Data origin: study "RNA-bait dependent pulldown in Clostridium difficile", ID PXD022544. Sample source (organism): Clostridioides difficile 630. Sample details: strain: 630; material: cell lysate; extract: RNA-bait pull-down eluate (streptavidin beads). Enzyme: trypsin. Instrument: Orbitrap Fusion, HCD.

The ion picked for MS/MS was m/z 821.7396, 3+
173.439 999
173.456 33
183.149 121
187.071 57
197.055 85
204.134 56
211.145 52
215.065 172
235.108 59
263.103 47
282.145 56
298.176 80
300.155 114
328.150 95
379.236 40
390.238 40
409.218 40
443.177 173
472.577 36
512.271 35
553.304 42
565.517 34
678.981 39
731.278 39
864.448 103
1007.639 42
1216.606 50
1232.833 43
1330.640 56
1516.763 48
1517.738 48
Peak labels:
* 204.134 = y_2
* 390.238 = y_4
* 553.304 = y_5
* 1330.640 = y_11
* 1516.763 = y_13
* 215.065 = b_2
* 328.150 = b_3
* 443.177 = b_4
* 197.055 = b_2-H2O
* 187.071 = a_2
* 300.155 = a_3
* 298.176 = int PLS
* 512.271 = int PLSVD
Suggested sequence: [+42.0106]-DGIDFFPLSVDYEEKLYSVGK
Chance of being right: 0.40
Close rivals: none in contention
Precursor neutral mass: 2462.197 Da